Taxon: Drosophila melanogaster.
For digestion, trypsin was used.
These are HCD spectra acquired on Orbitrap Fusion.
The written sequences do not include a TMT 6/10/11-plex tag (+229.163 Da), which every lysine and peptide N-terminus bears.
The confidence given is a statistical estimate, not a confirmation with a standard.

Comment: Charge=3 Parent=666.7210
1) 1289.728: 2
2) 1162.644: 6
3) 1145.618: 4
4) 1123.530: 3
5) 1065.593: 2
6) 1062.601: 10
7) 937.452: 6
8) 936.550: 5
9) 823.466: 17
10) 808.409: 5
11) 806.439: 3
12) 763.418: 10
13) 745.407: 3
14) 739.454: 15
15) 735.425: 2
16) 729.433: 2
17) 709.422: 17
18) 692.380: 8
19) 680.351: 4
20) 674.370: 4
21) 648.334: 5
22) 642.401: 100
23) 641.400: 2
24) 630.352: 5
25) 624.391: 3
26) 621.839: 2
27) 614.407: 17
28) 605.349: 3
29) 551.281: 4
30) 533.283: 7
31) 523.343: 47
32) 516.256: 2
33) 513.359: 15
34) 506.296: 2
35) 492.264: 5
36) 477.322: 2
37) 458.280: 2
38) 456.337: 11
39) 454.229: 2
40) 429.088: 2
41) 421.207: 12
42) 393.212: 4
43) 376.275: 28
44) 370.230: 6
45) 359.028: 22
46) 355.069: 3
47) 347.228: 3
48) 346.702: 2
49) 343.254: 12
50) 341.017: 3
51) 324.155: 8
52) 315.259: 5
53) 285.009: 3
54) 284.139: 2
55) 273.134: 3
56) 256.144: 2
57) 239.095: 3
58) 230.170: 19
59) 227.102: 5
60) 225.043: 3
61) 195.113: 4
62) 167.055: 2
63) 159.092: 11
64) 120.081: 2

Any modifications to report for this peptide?
None.

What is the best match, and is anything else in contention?
#1 ILGEPPPEINWFK - near certain

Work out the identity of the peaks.
* 642.401 = b4
* 523.343 = y2
* 376.275 = y1
* 230.170 = intact tag
* 709.422 = y3
* 614.407 = a4
* 823.466 = y4
* 513.359 = b3
* 739.454 = b5
* 343.254 = b1
* 421.207 = int(EPPP)
* 159.092 = Imm-W
* 456.337 = b2
* 1062.601 = b8
* 324.155 = int(EPP)
* 1162.644 = y7
* 315.259 = a1
* 227.102 = int(EP)
* 630.352 = y8 2+
* 648.334 = int(PPPEIN)
* 936.550 = y5
* 551.281 = int(PPEIN)
* 195.113 = int(PP)
* 1145.618 = y7-NH3
* 806.439 = y4-NH3
* 624.391 = b4-H2O
* 120.081 = Imm-F
* 346.702 = y3-NH3 2+
* 621.839 = y8-NH3 2+
* 454.229 = int(PEIN)
* 1065.593 = y6
* 1289.728 = b10

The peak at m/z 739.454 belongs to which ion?
m/z 739.454 is b5: the first 5 residues (ILGEP), charge 1+.